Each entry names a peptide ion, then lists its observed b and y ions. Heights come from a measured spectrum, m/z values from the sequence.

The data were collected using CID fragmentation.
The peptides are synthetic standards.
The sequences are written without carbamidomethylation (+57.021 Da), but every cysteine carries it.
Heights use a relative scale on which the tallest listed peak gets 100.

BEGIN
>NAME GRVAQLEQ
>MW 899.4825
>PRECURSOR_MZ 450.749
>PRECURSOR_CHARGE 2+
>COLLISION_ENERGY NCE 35
# mz,norm. int.,ion
147.076,30,y1
214.130,5,b2
276.119,12,y2
313.198,4,b3
377.714,17,b7^2+
384.235,12,b4
389.203,22,y3
422.238,3,y7^2+
512.294,33,b5
517.262,8,y4
588.299,2,y5
625.378,38,b6
687.367,7,y6
754.421,100,b7
END

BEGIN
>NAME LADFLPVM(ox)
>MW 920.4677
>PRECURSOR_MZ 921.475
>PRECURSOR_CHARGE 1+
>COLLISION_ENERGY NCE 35
# mz,norm. int.,ion
300.155,2,b3
362.174,100,y3
447.224,4,b4
475.258,9,y4
560.308,10,b5
622.327,2,y5
657.361,4,b6
737.354,2,y6
756.429,22,b7
END

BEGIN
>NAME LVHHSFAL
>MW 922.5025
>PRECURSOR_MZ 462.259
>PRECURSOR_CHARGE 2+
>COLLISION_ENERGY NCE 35
# mz,norm. int.,ion
132.102,2,y1
203.139,12,y2
213.160,5,b2
350.219,6,b3
356.182,8,y6^2+
361.193,12,b6^2+
396.711,100,b7^2+
405.716,7,y7^2+
437.239,1,y4
487.278,4,b4
574.310,8,b5
711.357,20,y6
721.378,18,b6
792.415,20,b7
810.426,2,y7
END

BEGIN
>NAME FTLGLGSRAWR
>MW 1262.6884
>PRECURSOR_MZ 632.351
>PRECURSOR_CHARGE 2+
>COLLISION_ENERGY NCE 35
# mz,norm. int.,ion
249.123,18,b2
361.198,19,y2
362.207,4,b3
366.699,11,y6^2+
419.229,18,b4
423.241,9,y7^2+
432.235,39,y3
451.751,25,y8^2+
508.293,51,y9^2+
532.313,11,b5
545.296,4,b10^2+
558.817,40,y10^2+
588.336,11,y4
589.334,9,b6
675.369,5,y5
732.390,23,y6
832.468,32,b8
845.474,7,y7
902.495,16,y8
903.505,30,b9
1015.580,7,y9
1089.584,100,b10
1116.627,4,y10
END

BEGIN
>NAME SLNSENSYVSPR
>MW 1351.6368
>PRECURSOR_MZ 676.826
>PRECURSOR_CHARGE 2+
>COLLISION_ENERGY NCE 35
# mz,norm. int.,ion
201.123,1,b2
272.172,19,y2
315.166,2,b3
359.204,100,y3
402.198,4,b4
458.272,23,y4
531.241,7,b5
576.768,39,y10^2+
621.336,13,y5
633.310,1,y11^2+
645.284,6,b6
708.367,13,y6
732.316,4,b7
822.410,29,y7
895.379,6,b8
951.453,11,y8
994.448,40,b9
1038.485,17,y9
1081.480,11,b10
1152.528,10,y10
END

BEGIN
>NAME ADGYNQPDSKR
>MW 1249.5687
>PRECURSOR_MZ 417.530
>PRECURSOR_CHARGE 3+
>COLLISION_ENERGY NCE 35
# mz,norm. int.,ion
175.119,1,y1
187.071,10,b2
195.627,2,y3^2+
244.093,1,b3
301.666,12,y5^2+
365.696,5,y6^2+
390.246,3,y3
407.156,1,b4
422.717,25,y7^2+
504.249,7,y8^2+
532.760,100,y9^2+
590.273,15,y10^2+
602.326,6,y5
END